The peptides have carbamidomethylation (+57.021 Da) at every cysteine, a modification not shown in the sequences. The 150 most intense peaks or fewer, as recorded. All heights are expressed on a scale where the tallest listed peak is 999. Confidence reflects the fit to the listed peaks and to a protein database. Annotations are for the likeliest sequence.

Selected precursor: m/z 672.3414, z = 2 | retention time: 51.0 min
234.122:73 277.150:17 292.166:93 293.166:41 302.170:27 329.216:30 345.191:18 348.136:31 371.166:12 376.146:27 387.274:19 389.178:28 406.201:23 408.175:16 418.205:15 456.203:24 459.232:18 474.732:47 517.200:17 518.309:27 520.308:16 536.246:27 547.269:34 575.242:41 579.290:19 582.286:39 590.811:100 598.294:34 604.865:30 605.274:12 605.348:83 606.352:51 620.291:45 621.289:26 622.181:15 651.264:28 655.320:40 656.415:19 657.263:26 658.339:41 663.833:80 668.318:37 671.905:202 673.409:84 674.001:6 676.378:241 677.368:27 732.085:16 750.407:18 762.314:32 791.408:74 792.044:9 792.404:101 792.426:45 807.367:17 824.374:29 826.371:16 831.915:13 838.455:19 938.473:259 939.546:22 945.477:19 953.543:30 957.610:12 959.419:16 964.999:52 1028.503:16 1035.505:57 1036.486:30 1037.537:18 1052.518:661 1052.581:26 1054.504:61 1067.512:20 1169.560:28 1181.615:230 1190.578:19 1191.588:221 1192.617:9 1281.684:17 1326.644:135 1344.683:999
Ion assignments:
292.166,b(2)
387.274,y(3)
389.178,b(3)-NH3
406.201,b(3)
518.309,y(4)
536.246,b(4)-NH3
582.286,y(10)-NH3(2+)
590.811,y(10)(2+)
605.348,y(5)
606.352,y(5) M+1
651.264,b(5)-NH3
663.833,p-NH3(2+)
676.378,y(6)
791.408,y(7)
826.371,b(7)
938.473,y(8)
1035.505,y(9)-NH3
1052.518,y(9)
1169.560,b(10)
Peptide: YKNFDASMLVR 99%
Modified residues: none
Chemical formula: C60H94N16O17S
Monoisotopic mass: 1342.6704 Da
Backbone bonds with an ion: 9 of 10
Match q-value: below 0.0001
Measured neutral mass: 1342.668 Da
Order taken from the database: L9-V10

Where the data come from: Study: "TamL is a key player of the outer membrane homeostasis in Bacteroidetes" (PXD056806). Species: Flavobacterium johnsoniae. Experimental condition: medium: CYE medium. Protease: trypsin. Acquisition was done on timsTOF Pro.